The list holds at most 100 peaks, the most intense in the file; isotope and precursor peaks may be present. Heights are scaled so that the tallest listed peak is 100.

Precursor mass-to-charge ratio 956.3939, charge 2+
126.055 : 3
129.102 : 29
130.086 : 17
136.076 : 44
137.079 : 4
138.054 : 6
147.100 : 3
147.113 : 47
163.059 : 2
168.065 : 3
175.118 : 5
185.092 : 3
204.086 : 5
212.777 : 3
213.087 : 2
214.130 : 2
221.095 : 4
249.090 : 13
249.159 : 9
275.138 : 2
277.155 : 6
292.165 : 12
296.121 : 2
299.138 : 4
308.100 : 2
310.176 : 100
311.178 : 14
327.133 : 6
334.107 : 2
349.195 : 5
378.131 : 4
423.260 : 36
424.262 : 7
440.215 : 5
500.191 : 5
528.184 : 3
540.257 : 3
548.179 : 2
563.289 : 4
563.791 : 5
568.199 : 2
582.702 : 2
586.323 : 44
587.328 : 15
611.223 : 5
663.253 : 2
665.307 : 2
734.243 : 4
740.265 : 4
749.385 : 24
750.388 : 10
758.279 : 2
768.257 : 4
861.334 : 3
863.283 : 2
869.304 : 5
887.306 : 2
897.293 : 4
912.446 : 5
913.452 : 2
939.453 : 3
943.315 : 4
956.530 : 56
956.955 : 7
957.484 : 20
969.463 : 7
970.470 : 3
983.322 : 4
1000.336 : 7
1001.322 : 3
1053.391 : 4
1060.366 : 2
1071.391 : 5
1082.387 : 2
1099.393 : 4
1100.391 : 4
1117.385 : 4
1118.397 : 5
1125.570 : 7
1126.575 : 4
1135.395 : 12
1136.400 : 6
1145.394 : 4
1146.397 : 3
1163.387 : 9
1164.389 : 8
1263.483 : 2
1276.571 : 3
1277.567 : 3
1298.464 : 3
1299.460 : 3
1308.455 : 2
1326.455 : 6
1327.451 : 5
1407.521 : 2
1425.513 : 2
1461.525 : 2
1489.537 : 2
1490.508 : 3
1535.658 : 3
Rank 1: M(+15.99)TEEEC(+47.98)RGYYYIYK [good, 90%]
Precursor error: +1.6 ppm
Intensity explained: 73%
Bond coverage: 11 of 13
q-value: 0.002
Taxon: Mus musculus
Residues the ladder does not order: M1-T2
Fragment matches:
m/z 129.102: y1-H2O
m/z 130.086: y1-NH3
m/z 136.076: immonium Y
m/z 137.079: immonium Y+i
m/z 147.113: y1
m/z 185.092: b2-CH4SO
m/z 214.130: RG internal
m/z 221.095: a2
m/z 249.090: b2
m/z 249.159: YI-CO internal
m/z 277.155: YI internal
m/z 292.165: y2-H2O
m/z 299.138: YY-CO internal
m/z 308.100: C(+47.98)R internal
m/z 310.176: y2
m/z 311.178: y2+i
m/z 327.133: YY internal
m/z 378.131: b3
m/z 423.260: y3
m/z 424.262: y3+i
m/z 440.215: YYI internal
m/z 528.184: C(+47.98)RGY internal
m/z 540.257: RGYY internal
m/z 563.289: y8^2
m/z 563.791: y8^2+i
m/z 586.323: y4
m/z 587.328: y4+i
m/z 749.385: y5
m/z 750.388: y5+i
m/z 912.446: y6
m/z 913.452: y6+i
m/z 943.315: b7
m/z 969.463: y7
m/z 970.470: y7+i
m/z 983.322: b8-NH3
m/z 1000.336: b8
m/z 1099.393: b9-CH4SO
m/z 1100.391: b9-CH4SO+i
m/z 1125.570: y8
m/z 1126.575: y8+i
m/z 1135.395: a9
m/z 1136.400: a9+i
m/z 1145.394: b9-H2O
m/z 1146.397: b9-H2O+i
m/z 1163.387: b9
m/z 1164.389: b9+i
m/z 1276.571: y9
m/z 1277.567: y9+i
m/z 1298.464: a10
m/z 1299.460: a10+i
m/z 1308.455: b10-H2O
m/z 1326.455: b10
m/z 1327.451: b10+i
m/z 1461.525: a11
m/z 1489.537: b11

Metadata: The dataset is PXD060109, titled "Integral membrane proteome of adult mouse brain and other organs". The sample comes from Mus musculus. Sample conditions: genotype: wild type; material: skeletal muscle; extract: integral membrane fraction (carbonate-extracted); time: adult. The protein sample was treated with trypsin for digestion.